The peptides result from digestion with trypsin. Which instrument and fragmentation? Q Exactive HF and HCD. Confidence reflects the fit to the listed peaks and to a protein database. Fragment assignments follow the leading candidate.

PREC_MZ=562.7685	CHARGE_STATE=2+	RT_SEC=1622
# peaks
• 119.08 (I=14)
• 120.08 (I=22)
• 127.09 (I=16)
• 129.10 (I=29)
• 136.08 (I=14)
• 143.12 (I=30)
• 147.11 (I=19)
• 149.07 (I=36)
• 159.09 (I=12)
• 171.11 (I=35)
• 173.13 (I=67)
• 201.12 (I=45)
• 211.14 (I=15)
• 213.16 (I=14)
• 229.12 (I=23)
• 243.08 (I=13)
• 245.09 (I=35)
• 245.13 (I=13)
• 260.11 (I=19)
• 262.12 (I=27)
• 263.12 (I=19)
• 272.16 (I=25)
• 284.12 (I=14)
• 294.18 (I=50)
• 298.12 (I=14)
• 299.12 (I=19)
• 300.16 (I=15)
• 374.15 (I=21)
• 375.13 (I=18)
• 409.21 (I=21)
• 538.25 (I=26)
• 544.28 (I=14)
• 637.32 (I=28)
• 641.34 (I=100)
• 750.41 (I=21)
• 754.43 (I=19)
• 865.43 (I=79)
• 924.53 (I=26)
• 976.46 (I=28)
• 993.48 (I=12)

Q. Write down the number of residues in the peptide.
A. 9 residues long.

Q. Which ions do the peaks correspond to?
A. 147.11 [y1]; 294.18 [y2]; 409.21 [y3]; 538.25 [y4]; 637.32 [y5]; 750.41 [y6]; 865.43 [y7]; 993.48 [y8]; 260.11 [b2]; 375.13 [b3]; 129.10 [y1-H2O]; 976.46 [y8-NH3]; 243.08 [b2-NH3]; 120.08 [immonium F]

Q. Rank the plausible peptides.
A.
1) MQDLVEDFK	99%

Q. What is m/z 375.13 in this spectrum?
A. The ion b3 gives the peak at m/z 375.13; it corresponds to the first 3 residues (MQD), charge 1+.